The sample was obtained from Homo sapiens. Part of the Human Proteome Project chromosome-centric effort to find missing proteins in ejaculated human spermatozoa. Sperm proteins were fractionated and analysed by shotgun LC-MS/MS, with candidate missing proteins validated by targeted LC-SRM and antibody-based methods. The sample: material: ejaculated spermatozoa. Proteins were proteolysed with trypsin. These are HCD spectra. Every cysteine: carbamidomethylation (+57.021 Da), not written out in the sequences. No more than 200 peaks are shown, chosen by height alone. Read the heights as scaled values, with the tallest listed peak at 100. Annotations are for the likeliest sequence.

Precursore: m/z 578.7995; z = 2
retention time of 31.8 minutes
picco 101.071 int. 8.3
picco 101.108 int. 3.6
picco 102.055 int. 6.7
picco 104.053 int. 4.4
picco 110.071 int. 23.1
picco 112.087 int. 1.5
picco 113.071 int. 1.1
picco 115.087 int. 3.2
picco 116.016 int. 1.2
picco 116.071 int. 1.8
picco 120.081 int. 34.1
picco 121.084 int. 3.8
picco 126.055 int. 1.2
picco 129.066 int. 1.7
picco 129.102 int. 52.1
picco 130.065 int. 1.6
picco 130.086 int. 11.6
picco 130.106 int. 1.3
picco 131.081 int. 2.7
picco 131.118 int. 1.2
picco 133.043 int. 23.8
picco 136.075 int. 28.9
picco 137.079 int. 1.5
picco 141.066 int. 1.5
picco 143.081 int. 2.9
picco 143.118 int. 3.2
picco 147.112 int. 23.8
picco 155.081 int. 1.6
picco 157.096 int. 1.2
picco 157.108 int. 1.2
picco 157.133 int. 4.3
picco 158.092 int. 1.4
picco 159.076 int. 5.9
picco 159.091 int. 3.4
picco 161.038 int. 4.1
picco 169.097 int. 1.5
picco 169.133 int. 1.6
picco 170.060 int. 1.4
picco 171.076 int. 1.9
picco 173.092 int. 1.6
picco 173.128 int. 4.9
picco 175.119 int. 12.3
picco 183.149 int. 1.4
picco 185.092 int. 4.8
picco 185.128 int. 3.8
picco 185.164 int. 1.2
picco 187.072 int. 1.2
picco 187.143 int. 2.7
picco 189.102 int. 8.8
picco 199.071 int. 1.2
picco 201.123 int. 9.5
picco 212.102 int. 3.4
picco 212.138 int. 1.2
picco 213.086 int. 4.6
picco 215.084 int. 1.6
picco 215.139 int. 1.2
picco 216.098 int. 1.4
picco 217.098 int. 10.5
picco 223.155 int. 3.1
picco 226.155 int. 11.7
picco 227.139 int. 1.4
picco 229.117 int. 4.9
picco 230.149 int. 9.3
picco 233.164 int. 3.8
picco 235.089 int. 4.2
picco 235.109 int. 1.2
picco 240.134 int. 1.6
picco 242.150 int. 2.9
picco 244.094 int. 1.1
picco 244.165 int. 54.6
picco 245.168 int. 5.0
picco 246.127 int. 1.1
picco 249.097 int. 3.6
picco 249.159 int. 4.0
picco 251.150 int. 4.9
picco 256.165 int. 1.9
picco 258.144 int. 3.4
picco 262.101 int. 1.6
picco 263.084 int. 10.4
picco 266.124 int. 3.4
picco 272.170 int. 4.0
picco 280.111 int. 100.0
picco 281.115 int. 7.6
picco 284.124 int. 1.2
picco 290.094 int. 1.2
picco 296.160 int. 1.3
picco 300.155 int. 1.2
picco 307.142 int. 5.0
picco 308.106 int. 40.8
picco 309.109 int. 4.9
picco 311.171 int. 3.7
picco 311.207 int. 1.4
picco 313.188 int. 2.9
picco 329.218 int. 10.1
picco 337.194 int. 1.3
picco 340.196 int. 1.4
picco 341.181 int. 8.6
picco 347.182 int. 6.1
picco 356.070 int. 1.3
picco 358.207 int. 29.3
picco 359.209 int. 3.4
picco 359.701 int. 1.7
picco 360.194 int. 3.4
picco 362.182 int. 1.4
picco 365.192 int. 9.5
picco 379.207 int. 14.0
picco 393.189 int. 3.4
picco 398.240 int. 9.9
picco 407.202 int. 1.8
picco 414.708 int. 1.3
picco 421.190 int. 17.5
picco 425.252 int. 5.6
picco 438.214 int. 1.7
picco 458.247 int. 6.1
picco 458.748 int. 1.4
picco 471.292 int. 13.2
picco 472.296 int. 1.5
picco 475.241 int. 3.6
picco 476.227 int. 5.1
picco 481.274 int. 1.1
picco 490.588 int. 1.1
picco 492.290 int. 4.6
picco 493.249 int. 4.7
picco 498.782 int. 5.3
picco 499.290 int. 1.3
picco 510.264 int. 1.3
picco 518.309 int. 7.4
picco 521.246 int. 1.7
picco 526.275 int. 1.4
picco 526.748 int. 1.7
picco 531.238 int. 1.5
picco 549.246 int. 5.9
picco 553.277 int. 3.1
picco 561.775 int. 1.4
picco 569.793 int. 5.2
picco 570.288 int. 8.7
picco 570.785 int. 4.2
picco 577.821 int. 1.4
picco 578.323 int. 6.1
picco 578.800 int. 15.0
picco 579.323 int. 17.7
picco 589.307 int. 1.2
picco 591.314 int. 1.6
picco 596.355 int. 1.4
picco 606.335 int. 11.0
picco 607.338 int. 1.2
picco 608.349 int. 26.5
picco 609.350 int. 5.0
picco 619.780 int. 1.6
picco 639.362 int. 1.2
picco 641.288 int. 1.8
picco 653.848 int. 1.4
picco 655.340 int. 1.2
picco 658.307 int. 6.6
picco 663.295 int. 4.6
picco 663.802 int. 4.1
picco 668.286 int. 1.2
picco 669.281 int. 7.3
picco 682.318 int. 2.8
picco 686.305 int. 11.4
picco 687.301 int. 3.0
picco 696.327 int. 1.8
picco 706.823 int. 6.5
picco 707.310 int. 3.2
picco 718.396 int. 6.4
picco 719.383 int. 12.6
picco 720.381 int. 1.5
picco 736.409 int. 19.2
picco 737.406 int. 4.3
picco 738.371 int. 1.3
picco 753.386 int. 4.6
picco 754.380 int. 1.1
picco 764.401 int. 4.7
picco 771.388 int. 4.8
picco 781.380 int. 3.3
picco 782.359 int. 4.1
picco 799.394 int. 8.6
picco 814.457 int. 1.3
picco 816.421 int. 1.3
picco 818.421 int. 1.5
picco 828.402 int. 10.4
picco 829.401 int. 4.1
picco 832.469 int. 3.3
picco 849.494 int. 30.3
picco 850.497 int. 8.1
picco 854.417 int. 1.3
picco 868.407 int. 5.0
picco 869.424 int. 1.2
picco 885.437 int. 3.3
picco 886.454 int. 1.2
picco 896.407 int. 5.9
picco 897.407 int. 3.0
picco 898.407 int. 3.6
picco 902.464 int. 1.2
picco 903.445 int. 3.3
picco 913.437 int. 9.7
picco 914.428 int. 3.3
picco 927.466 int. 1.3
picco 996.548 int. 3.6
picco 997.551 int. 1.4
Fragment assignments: 147.112 (y1 +K), 244.165 (y2 +P), 358.207 (y3 +N), 471.292 (y4 +I), 608.349 (y5 +H), 736.409 (y6 +Q), 849.494 (y7 +L), 425.252 (y7^2), 498.782 (y8^2 +F), 308.106 (b2 +CF), 421.190 (b3 +L), 549.246 (b4 +Q), 686.305 (b5 +H), 799.394 (b6 +I), 913.437 (b7 +N), 129.102 (y1-H2O), 130.086 (y1-NH3), 226.155 (y2-H2O), 227.139 (y2-NH3), 340.196 (y3-H2O), 341.181 (y3-NH3), 719.383 (y6-NH3), 360.194 (y6-NH3^2), 832.469 (y7-NH3), 290.094 (b2-H2O), 531.238 (b4-H2O), 669.281 (b5-NH3), 781.380 (b6-H2O), 782.359 (b6-NH3), 896.407 (b7-NH3), 133.043 (a1), 280.111 (a2), 658.307 (a5), 885.437 (a7), 569.793 (precursor-H2O^2), 570.288 (precursor-NH3^2), 578.800 (precursor^2), 212.102 (NP internal), 223.155 (HI-CO internal), 242.150 (LQ internal), 251.150 (HI internal), 266.124 (QH internal), 365.192 (HIN internal), 379.207 (LQH internal), 492.290 (LQHI internal), 493.249 (QHIN internal), 526.275 (FLQH internal), 101.071 (immonium Q), 101.108 (immonium K), 110.071 (immonium H), 120.081 (immonium F), 121.084 (immonium F+i), 130.106 (y1-H2O+i), 245.168 (y2+i), 281.115 (a2+i), 309.109 (b2+i), 359.209 (y3+i), 472.296 (y4+i), 570.785 (precursor-NH3^2+i), 609.350 (y5+i), 720.381 (y6-NH3+i), 850.497 (y7+i), 897.407 (b7-NH3+i)
Peptide matches:
1. CFLQHINPK 99%
Monoisotopic mass: 1155.5859 Da; Precursor error: -1.3 ppm; Taxon: Homo sapiens; Observed mass: 1155.584 Da; Order not fixed by the main ion series: none